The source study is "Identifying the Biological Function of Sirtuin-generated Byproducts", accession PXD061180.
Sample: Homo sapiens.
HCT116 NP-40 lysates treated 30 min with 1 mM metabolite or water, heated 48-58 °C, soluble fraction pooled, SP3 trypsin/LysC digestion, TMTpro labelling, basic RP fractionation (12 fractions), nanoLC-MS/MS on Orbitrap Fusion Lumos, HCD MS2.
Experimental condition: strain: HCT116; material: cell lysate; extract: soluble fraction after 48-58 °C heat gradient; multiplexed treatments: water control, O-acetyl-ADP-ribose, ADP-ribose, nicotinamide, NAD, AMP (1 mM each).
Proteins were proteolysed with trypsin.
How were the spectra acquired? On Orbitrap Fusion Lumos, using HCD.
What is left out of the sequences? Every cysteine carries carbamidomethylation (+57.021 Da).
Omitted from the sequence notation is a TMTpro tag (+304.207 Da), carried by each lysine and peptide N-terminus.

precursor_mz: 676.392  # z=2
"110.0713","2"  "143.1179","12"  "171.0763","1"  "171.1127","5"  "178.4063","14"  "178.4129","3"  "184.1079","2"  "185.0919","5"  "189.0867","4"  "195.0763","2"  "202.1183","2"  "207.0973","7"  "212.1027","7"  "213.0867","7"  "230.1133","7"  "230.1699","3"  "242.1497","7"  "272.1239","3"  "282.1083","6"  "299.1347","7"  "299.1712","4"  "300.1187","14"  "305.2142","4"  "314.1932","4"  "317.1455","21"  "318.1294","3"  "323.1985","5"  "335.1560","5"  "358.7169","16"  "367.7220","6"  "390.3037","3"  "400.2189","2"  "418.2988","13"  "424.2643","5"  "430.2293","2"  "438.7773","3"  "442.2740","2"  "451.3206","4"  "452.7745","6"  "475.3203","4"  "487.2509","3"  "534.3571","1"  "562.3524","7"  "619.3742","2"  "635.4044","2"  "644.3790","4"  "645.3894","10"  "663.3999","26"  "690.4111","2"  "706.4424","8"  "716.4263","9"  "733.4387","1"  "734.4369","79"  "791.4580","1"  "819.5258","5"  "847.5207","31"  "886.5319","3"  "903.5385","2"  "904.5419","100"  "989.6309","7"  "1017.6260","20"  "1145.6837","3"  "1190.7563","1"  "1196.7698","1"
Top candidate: LGSTAIGIQTS
How sure: firm, 99%
Modified residues: only the fixed ones; Elemental formula: C52[13C]7H103N13[15N]2O20; Calculated monoisotopic mass: 1350.7679 Da; Bond coverage: 9 of 10; Species: Homo sapiens; Precursor neutral mass: 1350.769 Da; Specificity: one end was not made by the enzyme
Marked peaks: y2 = 207.10, y3 = 335.16, b1 = 418.30, b2 = 475.32, b3 = 562.35, b4 = 663.40, b5 = 734.44, b6 = 847.52, b7 = 904.54, b8 = 1017.63, b9 = 1145.68, y2-H2O = 189.09, y3-H2O = 317.15, y3-NH3 = 318.13, y4-H2O = 430.23, y5-H2O = 487.25, b4-H2O = 645.39, b5-H2O = 716.43, b7-H2O = 886.53, a1 = 390.30, a3 = 534.36, a4 = 635.40, a5 = 706.44, a6 = 819.53, a8 = 989.63, internal-IG-CO = 143.12, internal-IG = 171.11, internal-QT-CO = 202.12, internal-QT-H2O = 212.10, internal-QT = 230.11, internal-IQ = 242.15, internal-GIQ = 299.17, internal-GIQT = 400.22, intact tag = 305.21